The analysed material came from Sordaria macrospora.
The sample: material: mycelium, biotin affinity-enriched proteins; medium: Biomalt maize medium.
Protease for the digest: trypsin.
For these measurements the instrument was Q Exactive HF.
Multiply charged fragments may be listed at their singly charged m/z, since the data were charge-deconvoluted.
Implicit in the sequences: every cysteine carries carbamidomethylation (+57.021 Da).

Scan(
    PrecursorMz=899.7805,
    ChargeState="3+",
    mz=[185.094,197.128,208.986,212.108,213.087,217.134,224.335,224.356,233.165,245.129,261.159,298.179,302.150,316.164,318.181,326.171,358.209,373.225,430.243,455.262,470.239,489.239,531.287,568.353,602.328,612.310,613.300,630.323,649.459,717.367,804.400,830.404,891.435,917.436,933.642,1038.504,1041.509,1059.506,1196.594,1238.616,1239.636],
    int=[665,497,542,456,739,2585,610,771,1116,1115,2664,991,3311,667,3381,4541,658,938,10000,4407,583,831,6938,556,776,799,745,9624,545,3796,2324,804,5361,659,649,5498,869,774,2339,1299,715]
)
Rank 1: SPFAQVPGTSSPFGVSIFSSWTPTGR
Probability correct: 90%
Mods: none; Molecular formula: C124H181N31O37; Calculated mass: 2696.3235 Da; Mass error: -1.4 ppm; Intensity explained: 70%; Bond coverage: 10 of 25; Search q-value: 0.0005; From protein: Uncharacterized protein (SMACR_05371, A0A8S8ZJC0); Measured neutral mass: 2696.320 Da
Labelled peaks:
mz,ion
185.094,b2
197.128,int VP
217.134,int PF-CO
233.165,int IF-CO
245.129,int PF
261.159,int IF
302.150,int PFG
316.164,y3-NH3
430.243,y4
531.287,y5
602.328,a6
612.310,b6-H2O
613.300,b6-NH3
630.323,b6
717.367,y6
804.400,y7
891.435,y8
1038.504,y9
1041.509,b11-H2O
1059.506,b11
1238.616,y11